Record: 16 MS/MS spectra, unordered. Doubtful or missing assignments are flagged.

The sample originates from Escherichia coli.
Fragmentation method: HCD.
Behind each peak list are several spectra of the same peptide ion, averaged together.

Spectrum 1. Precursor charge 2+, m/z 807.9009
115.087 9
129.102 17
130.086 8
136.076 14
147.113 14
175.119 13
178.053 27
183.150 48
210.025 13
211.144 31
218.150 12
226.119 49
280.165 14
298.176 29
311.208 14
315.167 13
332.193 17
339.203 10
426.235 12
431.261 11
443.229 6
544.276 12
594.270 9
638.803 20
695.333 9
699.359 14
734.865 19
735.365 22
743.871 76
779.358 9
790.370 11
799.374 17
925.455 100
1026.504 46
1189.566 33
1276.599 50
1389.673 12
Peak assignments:
mz,ion
147.113,y1
218.150,y2
332.193,y3
431.261,y4
699.359,y6
925.455,y8
1026.504,y9
1189.566,y10
1276.599,y11
638.803,y11^2
1389.673,y12
743.871,y13^2
226.119,b3
339.203,b4
426.235,b5
129.102,y1-H2O
130.086,y1-NH3
315.167,y3-NH3
735.365,y13-NH3^2
311.208,a4
183.150,int. PL-CO
211.144,int. PL
280.165,int. PLS-H2O
298.176,int. PLS
594.270,int. PEHMV
136.076,Imm-Y
Peptide call: GAPLSYTPEHMVNAK (confidence 0.99)
Bonds covered: 11 of 14

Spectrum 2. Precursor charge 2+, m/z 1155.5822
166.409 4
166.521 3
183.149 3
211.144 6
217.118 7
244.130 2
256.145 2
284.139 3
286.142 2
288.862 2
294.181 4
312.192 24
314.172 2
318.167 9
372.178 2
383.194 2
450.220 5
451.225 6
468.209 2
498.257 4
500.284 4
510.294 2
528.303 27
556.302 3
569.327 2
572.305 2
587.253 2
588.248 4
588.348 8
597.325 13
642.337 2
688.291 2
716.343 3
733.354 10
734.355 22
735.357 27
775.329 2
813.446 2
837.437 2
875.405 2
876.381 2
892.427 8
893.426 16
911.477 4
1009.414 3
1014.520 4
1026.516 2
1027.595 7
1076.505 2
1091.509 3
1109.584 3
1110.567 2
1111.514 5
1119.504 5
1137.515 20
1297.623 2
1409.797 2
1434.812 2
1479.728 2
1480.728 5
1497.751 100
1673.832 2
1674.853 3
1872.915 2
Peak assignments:
mz,ion
500.284,y6
244.130,y3-NH3
468.209,b5-H2O
735.357,b8-H2O
Peptide call: E(-18.01)TATTAPVQTASPAQTTATPAAGGK (confidence 0.60)

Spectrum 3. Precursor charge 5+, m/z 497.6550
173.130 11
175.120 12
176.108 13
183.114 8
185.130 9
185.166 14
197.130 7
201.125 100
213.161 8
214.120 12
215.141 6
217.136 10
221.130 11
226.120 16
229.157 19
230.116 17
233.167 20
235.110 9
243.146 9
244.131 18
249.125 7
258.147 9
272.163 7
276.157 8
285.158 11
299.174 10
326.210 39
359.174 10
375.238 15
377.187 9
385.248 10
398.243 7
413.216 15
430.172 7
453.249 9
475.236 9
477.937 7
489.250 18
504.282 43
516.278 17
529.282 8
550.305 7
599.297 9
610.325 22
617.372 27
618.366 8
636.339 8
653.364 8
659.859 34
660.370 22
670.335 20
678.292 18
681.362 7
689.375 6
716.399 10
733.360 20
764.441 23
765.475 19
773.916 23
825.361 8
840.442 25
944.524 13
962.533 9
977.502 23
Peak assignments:
mz,ion
276.157,y2
413.216,y3
599.297,y4
670.335,y5
840.442,y7
977.502,y8
489.250,y8^2
610.325,y10^2
659.859,y11^2
716.399,y12^2
477.937,y12^3
773.916,y13^2
516.278,y13^3
249.125,b2
377.187,b3
678.292,b5
825.361,b6
258.147,y2-H2O
359.174,b3-H2O
221.130,a2
430.172,int. QWD
660.370,y11^2 M+1
Peptide call: FTQWDFIDLVNKHGIAWHEK (confidence 0.99)
Bonds covered: 14 of 19
Protein: Ribosomal RNA dihydrouridine synthase (rdsA, P37631)
Species: Escherichia coli

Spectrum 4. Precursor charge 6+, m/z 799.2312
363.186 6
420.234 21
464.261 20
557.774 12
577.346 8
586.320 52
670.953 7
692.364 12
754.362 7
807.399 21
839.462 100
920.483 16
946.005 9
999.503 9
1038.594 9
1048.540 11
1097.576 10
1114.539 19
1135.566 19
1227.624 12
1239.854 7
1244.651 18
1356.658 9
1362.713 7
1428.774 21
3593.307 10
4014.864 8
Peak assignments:
mz,ion
464.261,y4
577.346,y5
692.364,y6
807.399,y7
920.483,y8
1048.540,y9
1135.566,y10
1362.713,y12
999.503,b9
1114.539,b10
557.774,b10^2
1227.624,b11
1356.658,b12
Peptide call: ETGRELELADIEIEPVLPAEFNAEGDVAAFMANLSQLDDLFAAR (confidence 0.90)
Bonds covered: 12 of 43
Protein: Bifunctional aspartokinase/homoserine dehydrogenase 1 (thrA, P00561)
Species: Escherichia coli

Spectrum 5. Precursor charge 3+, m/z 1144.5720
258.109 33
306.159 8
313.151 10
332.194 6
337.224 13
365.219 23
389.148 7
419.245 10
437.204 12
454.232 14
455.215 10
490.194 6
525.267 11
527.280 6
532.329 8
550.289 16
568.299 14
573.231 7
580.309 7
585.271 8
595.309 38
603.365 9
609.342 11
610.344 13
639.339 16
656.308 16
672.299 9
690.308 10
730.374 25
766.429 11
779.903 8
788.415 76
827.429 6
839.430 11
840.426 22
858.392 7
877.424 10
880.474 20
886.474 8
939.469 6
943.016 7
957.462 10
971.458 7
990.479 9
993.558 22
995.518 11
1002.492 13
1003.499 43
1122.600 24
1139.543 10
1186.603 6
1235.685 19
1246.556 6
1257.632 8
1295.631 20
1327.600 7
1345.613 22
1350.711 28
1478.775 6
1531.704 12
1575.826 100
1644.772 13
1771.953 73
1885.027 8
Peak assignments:
mz,ion
306.159,y2
419.245,y3
532.329,y4
603.365,y5
766.429,y6
880.474,y7
993.558,y8
1122.600,y9
1235.685,y10
1350.711,y11
1478.775,y12
1575.826,y13
788.415,y13^2
1771.953,y15
886.474,y15^2
1885.027,y16
943.016,y16^2
258.109,b3
389.148,b4
585.271,b6
656.308,b7
1345.613,b14
609.342,y10-H2O^2
779.903,y13-NH3^2
1327.600,b14-H2O
365.219,int. PVAP
454.232,int. PQDL
490.194,int. PGDGY
Peptide call: GEAMPVAPGDGYTVW(+15.99)LPVPQDLELNYALLMR (confidence 0.99)
Bonds covered: 19 of 30

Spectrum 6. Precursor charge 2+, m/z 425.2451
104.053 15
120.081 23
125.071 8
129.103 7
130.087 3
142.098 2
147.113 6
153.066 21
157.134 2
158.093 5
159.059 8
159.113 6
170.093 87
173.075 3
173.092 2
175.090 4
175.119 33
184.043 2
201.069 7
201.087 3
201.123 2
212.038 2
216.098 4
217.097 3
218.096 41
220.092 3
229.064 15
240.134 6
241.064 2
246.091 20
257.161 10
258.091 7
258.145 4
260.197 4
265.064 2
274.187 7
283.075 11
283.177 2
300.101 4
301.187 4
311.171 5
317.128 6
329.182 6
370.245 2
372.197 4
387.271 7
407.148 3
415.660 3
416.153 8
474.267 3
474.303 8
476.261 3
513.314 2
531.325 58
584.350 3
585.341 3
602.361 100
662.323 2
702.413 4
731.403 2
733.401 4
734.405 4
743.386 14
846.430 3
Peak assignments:
mz,ion
147.113,y1
260.197,y2
702.413,y6
129.103,y1-H2O
130.087,y1-NH3
120.081,Imm-F
Peptide call: FNQTVLK (confidence 0.90)
Bonds covered: 3 of 6

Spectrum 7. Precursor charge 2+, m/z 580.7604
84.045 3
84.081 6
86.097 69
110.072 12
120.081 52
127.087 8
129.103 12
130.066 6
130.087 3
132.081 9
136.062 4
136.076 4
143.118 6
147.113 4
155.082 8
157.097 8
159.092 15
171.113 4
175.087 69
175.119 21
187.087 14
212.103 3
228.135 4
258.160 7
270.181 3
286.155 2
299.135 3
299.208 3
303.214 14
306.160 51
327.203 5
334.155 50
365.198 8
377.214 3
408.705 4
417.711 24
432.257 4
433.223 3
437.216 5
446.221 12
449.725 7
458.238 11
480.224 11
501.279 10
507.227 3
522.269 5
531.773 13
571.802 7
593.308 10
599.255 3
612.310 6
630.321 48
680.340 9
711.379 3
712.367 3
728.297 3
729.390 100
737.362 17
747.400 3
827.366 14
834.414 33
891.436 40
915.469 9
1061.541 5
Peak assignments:
mz,ion
175.119,y1
303.214,y2
432.257,y3
599.255,y4
728.297,y5
827.366,y6
507.227,y7^2
334.155,b2
433.223,b3
501.279,y4-H3PO4
630.321,y5-H3PO4
729.390,y6-H3PO4
365.198,y6-H3PO4^2
915.469,y7-H3PO4
458.238,y7-H3PO4^2
306.160,a2
531.773,precursor-H3PO4^2
258.160,int. WV-CO
286.155,int. WV
84.045,Imm-E-H2O
84.081,Imm-K-NH3
120.081,Imm-F
159.092,Imm-W
Peptide call: FWVES(+79.97)EKR (confidence 0.99)
Bonds covered: 7 of 7
Protein: Large ribosomal subunit protein bL28 (rpmB, P0A7M2)
Species: Escherichia coli

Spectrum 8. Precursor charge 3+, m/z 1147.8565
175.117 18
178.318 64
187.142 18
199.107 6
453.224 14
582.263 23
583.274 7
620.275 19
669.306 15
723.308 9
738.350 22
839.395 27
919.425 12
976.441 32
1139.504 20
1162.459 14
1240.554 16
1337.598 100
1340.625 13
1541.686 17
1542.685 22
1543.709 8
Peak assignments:
mz,ion
175.117,y1
620.275,y6
919.425,y9
976.441,y10
1139.504,y11
1240.554,y12
1337.598,y13
669.306,y13^2
1541.686,y15
723.308,b11^2
199.107,int. PT
1542.685,y15 M+1
1543.709,y15 M+2
Peptide call: FDVYTEC(+57.02)RTLC(+57.02)VVQEGFPTYGGLEGGAMER (confidence 0.90)
Bonds covered: 9 of 29
Protein: Tryptophanase (tnaA, P0A853)
Species: Escherichia coli

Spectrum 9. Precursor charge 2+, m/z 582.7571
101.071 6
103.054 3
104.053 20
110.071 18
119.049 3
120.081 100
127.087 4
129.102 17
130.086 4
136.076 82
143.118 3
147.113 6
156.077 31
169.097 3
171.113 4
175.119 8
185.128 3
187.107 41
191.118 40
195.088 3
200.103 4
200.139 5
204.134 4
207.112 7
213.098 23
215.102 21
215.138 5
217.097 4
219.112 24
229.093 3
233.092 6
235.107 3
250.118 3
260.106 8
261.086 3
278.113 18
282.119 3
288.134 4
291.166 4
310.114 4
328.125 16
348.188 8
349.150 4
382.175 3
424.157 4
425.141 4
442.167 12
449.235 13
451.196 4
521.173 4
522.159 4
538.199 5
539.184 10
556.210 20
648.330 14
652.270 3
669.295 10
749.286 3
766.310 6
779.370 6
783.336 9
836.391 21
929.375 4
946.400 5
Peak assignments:
mz,ion
156.077,y1
213.098,y2
328.125,y3
442.167,y4
556.210,y5
669.295,y6
783.336,y7
946.400,y8
219.112,b2
382.175,b3
195.088,y2-H2O
310.114,y3-H2O
424.157,y4-H2O
425.141,y4-NH3
539.184,y5-NH3
652.270,y6-NH3
766.310,y7-NH3
929.375,y8-NH3
191.118,a2
207.112,int. AY-CO
229.093,int. NN
235.107,int. AY
250.118,int. YN-CO
278.113,int. YN
349.150,int. AYN
110.071,Imm-H
120.081,Imm-F
136.076,Imm-Y
Peptide call: FAYNINNN(+0.98)GH (confidence 0.98)
Bonds covered: 8 of 9
Protein: Maltoporin (lamB, P02943)
Species: Escherichia coli

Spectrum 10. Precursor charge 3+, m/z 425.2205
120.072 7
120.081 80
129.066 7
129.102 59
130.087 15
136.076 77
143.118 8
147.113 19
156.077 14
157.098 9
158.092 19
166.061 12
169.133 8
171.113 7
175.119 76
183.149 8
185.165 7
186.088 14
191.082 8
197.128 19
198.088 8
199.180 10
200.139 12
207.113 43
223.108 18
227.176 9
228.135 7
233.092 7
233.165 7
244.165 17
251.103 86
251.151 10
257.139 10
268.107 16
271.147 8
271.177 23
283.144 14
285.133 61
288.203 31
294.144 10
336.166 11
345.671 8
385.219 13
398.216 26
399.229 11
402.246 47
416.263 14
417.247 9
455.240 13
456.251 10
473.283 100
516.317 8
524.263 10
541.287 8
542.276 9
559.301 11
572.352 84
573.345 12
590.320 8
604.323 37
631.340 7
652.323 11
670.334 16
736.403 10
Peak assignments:
mz,ion
175.119,y1
288.203,y2
402.246,y3
473.283,y4
604.323,y5
285.133,b2
398.216,b3
455.240,b4
542.276,b5
670.334,b6
158.092,y1-NH3
271.177,y2-NH3
385.219,y3-NH3
524.263,b5-H2O
652.323,b6-H2O
257.139,a2
143.118,int. LG-CO
171.113,int. LG
186.088,int. AN
200.139,int. NI-CO
228.135,int. NI
251.151,int. HL
120.081,Imm-F
Peptide call: FHLGSQMANIR (confidence 0.99)
Bonds covered: 9 of 10
Protein: Biosynthetic arginine decarboxylase (speA, P21170)
Species: Escherichia coli

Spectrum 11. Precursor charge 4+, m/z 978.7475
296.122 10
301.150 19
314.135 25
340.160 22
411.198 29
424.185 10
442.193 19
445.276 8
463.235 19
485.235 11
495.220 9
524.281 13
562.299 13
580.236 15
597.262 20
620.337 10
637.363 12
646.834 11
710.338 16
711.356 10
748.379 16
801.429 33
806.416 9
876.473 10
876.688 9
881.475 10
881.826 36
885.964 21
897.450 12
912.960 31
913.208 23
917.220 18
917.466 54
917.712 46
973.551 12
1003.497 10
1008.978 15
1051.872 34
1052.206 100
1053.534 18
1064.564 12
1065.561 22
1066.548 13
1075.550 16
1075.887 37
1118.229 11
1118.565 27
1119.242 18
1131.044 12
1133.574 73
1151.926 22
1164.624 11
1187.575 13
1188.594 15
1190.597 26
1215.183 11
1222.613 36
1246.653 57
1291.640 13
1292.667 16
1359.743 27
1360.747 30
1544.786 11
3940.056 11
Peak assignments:
mz,ion
445.276,y4
897.450,y7
1008.978,y17^2
1065.561,y18^2
1131.044,y19^2
1187.575,y20^2
1051.872,y27^3
1075.550,y28^3
1118.229,y29^3
1151.926,y30^3
1222.613,y32^3
917.220,y32^4
1003.497,b19-H2O^2
1053.534,b20-NH3^2
917.466,y32^4 M+1
917.712,y32^4 M+2
1052.206,y27^3 M+1
1075.887,y28^3 M+1
1118.565,y29^3 M+1
Peptide call: FVPDTQAPLGIRQDLMLAGVIC(+57.02)GNRYEEHWNLAK (confidence 0.90)
Bonds covered: 11 of 33
Protein: Phenylalanine--tRNA ligase beta subunit (pheT, P07395)
Species: Escherichia coli

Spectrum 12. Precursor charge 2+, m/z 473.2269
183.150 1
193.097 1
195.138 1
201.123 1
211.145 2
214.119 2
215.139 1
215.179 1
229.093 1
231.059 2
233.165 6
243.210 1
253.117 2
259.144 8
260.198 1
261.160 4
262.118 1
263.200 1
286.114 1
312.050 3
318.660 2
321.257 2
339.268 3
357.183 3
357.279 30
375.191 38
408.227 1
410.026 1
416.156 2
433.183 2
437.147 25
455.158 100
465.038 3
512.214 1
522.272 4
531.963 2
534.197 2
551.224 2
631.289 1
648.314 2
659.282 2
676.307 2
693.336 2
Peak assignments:
mz,ion
253.117,y2
261.160,b2
408.227,b3
522.272,b4
693.336,b6
676.307,b6-NH3
233.165,a2
Peptide call: FLFNNGYA (confidence 0.90)
Bonds covered: 4 of 7
Protein: Bifunctional aldehyde-alcohol dehydrogenase AdhE (adhE, P0A9Q7)
Species: Escherichia coli

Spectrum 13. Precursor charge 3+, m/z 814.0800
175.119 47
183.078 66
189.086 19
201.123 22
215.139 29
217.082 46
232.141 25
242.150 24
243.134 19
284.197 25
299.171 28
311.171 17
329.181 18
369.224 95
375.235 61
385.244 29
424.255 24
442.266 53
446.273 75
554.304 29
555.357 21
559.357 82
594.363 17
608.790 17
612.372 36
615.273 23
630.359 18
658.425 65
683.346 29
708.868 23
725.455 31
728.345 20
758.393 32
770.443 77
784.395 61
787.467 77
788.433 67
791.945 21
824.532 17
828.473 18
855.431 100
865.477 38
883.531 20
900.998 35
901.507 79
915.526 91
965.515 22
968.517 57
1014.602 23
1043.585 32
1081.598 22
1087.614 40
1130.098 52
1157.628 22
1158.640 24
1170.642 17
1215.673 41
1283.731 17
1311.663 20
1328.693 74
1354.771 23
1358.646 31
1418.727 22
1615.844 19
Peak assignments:
mz,ion
175.119,y1
369.224,y3
554.304,y5
683.346,y6
784.395,y7
855.431,y8
968.517,y9
1081.598,y10
Peptide call: FGQ(+0.98)GLGLGGEWGGAALLATENAPPR (confidence 0.90)
Bonds covered: 8 of 24
Protein: Inner membrane metabolite transport protein YhjE (yhjE, P37643)
Species: Escherichia coli

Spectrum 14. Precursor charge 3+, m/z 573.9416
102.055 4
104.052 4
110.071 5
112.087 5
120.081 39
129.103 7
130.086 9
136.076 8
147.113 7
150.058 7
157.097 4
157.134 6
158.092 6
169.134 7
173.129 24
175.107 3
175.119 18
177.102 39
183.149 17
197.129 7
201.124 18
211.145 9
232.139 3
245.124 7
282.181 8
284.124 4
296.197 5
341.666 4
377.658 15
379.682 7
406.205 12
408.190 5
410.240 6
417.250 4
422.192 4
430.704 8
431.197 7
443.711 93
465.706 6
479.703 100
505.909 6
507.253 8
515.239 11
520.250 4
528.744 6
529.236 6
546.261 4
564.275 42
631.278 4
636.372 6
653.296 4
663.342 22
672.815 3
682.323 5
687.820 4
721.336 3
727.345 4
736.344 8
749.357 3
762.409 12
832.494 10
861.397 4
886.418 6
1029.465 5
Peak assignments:
mz,ion
175.119,y1
406.205,y4
507.253,y5
564.275,y6
663.342,y7
762.409,y8
653.296,y13^2
505.909,y15^3
158.092,y1-NH3
245.124,y2-NH3
546.261,y6-H2O
749.357,y15-H2O^2
177.102,a2
282.181,int. PLA
112.087,Imm-R-NH3
120.081,Imm-F
136.076,Imm-Y
Peptide call: GFPLAYVGDVVGTGSSR + a potassium ion in place of a proton (+37.956 Da) (site open) (confidence 0.90)
Protein: Aconitate hydratase B (acnB, P36683)
Species: Escherichia coli

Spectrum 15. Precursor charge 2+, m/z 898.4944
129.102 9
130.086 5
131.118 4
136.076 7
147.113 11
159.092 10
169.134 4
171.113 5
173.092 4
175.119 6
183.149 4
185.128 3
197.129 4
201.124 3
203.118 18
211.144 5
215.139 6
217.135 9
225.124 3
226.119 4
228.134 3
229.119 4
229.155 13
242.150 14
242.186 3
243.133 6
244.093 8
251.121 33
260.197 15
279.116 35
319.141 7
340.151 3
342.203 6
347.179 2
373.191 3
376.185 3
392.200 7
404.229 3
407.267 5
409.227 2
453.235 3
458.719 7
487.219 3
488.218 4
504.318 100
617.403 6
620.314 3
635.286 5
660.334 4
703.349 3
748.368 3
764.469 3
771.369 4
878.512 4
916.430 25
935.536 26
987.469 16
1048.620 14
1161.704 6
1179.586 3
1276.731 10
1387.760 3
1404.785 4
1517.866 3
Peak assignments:
mz,ion
147.113,y1
260.197,y2
407.267,y3
504.318,y4
617.403,y5
764.469,y6
878.512,y7
935.536,y8
1048.620,y9
1161.704,y10
1276.731,y11
1404.785,y12
1517.866,y13
279.116,b2
392.200,b3
635.286,b5
748.368,b6
1179.586,b10
129.102,y1-H2O
130.086,y1-NH3
242.186,y2-H2O
1387.760,y12-NH3
251.121,a2
171.113,int. LG
183.149,int. IP-CO
201.124,int. DL-CO
211.144,int. IP
229.119,int. DL
242.150,int. LQ
244.093,int. QD
319.141,int. GNF
342.203,int. DLL
373.191,int. MLQ
488.218,int. MLQD
Peptide call: FMLQDLLGNFIPFLK (confidence 0.99)
Bonds covered: 13 of 14
Protein: Pyruvate/proton symporter BtsT (btsT, P39396)
Species: Escherichia coli

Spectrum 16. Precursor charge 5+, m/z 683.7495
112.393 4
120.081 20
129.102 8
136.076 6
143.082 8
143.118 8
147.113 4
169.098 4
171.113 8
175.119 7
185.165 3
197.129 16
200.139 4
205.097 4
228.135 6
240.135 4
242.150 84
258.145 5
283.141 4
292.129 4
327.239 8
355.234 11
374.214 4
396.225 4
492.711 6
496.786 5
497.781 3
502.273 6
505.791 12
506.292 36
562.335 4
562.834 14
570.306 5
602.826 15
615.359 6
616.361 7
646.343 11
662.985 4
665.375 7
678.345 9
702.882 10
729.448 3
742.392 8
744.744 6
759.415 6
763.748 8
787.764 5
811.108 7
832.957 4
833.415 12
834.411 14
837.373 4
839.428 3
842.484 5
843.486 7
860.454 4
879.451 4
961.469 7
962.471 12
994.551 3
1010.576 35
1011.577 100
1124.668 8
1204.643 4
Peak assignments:
mz,ion
147.113,y1
665.375,y6
496.786,y10^2
1204.643,y12
602.826,y12^2
646.343,y13^2
702.882,y14^2
832.957,y16^2
744.744,y22^3
763.748,y23^3
811.108,y25^3
205.097,b2
837.373,b8
129.102,y1-H2O
120.081,Imm-F
Peptide call: FGISEGM(+15.99)VM(+15.99)AAGPGGKDIFLLSPDAGAKPGHQVK (confidence 0.90)
Bonds covered: 12 of 33
Protein: Methionine--tRNA ligase (metG, P00959)
Species: Escherichia coli